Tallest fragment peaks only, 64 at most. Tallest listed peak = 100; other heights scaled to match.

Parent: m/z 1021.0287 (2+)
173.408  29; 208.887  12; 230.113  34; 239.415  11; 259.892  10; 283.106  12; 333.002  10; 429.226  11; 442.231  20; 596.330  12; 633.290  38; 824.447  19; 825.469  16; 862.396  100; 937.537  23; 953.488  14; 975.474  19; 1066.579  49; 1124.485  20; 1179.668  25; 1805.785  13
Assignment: ISPQVAEVLEIPVGSYEPN
How sure: 90%
Elemental formula: C92H145N21O31
Theoretical neutral mass: 2040.0415 Da
Precursor mass error: +0.6 ppm
Explained intensity: 65%
Cleavages seen: 6 of 18
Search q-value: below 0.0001
Organism: Ferrimicrobium acidiphilum
Cleavage: one end was not made by the enzyme
Residues the ladder does not order: I1-A6, E7-V8, P12-E17, P18-N19
Ion assignments: 230.11 (y2) | 862.40 (y8) | 975.47 (y9) | 596.33 (b6) | 824.45 (b8) | 937.54 (b9) | 1066.58 (b10) | 1179.67 (b11) | 633.29 (internal-PVGSYE)

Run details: The sample was obtained from Ferrimicrobium acidiphilum DSM 19497. Sample details: strain: DSM 19497; material: cells. Proteins were subjected to digestion with trypsin. Fragmentation by HCD; spectra measured on Orbitrap Fusion.